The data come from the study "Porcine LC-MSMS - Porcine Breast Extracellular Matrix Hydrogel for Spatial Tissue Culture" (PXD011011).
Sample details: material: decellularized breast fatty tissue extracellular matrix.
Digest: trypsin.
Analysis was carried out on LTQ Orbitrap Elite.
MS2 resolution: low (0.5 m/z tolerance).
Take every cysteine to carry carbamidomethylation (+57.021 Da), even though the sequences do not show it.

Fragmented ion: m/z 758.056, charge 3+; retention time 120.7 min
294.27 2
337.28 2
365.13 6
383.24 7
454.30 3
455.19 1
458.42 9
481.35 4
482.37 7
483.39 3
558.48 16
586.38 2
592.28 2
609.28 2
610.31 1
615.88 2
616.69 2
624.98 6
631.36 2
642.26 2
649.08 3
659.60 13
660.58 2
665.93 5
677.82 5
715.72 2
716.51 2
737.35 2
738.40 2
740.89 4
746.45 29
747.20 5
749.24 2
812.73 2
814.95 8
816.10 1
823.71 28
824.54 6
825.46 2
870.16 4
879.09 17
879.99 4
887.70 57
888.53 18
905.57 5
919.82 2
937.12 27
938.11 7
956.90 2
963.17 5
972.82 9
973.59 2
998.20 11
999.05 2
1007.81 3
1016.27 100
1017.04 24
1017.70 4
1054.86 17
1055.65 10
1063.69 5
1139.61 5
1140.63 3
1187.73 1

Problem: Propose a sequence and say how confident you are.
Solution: QISAVQQSISDAEQRGENALK (confident)

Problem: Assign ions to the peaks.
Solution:
b4-NH3: 383.24
y8++: 458.42
b5-H2O: 481.35
y10++: 558.48
b6-H2O: 609.28
y12++: 659.60
y15++: 823.71
y16++: 887.70
y17++: 937.12
y18++: 972.82
b19-H2O++: 998.20
y19++: 1016.27
b11-H2O: 1139.61
b11-H2O isotope: 1140.63

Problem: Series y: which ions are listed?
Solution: y8, y10, y12, y15, y16, y17, y18 and y19.

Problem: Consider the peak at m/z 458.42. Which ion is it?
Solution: m/z 458.42: y8++, the last 8 residues (QRGENALK), charge 2+.